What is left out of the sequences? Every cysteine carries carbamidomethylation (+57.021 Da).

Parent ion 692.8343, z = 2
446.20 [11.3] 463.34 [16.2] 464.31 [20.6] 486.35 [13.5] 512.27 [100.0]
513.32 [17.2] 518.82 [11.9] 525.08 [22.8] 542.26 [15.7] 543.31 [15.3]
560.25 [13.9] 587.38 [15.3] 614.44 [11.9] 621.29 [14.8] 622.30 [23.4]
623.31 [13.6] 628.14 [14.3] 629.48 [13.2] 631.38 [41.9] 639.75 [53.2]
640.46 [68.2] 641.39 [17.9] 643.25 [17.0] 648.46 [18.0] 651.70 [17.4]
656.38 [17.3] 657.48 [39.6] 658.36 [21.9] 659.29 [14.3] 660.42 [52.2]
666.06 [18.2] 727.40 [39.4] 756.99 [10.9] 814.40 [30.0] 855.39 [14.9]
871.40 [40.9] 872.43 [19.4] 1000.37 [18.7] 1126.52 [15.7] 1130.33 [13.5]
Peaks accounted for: a5+ 486.35; y4+ 512.27; y4+ 13C 513.32; y5+ 640.46; y5+ 13C 641.39; y12++ 657.48; y6+ 727.40; y7+ 814.40; b9-H2O+ 855.39; y8+ 871.40; y8+ 13C 872.43; y9+ 1000.37
Candidate sequences:
- AALEEGSSQPTER[+10.0083], probability 0.99
PTMs: a heavy SILAC label on R13
Monoisotopic mass: 1383.6506 Da
Error: +2.5 ppm
Cleavages seen: 7 of 12
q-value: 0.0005
From protein: Gamma-tubulin complex component 6 (TUBGCP6, Q96RT7)
Residues: 1012-1024
Organism: Homo sapiens
Precursor neutral mass: 1383.654 Da
Order taken from the database: A2-E4, P10-R13

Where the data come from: Species: Homo sapiens. Sample details: strain: RPE-1; material: cell lysate; extract: GFP nanotrap immunoprecipitation; silac channels: GFP (light), GFP-SNX3 (medium), GFP-SNX12 (heavy). Peptides were produced with trypsin as the protease. Mass spectrometer LTQ Orbitrap Velos, fragmentation CID. Fragment m/z values are accurate only to about 0.5.